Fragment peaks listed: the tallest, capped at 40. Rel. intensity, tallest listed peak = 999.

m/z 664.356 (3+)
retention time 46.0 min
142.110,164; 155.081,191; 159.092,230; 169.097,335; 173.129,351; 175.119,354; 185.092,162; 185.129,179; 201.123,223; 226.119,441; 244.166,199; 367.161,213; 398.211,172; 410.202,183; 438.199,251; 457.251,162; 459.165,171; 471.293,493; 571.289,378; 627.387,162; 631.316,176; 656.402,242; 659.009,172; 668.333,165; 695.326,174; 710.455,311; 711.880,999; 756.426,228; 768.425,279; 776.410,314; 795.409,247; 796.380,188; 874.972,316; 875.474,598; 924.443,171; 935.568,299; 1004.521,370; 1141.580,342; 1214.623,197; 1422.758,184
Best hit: ETGPALPAIHEVGC[Carbamidomethyl]TAVLR (90%)
PTMs: carbamidomethylation on C14
Calculated mass: 1990.0306 Da
Matched intensity: 43%
Annotated peaks: 175.119 y1; 776.410 y7; 875.474 y8; 1004.521 y9; 1141.580 y10; 571.289 y10^2; 1422.758 y13; 711.880 y13^2; 768.425 y14^2; 367.161 b4-H2O; 438.199 b5-H2O; 226.119 internal-GPA

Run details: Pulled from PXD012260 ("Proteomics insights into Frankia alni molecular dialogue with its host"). The sample under study is from Frankia alni ACN14a. Conditions of this sample: strain: ACN14a. Digestion: trypsin. Spectra were acquired on Q Exactive.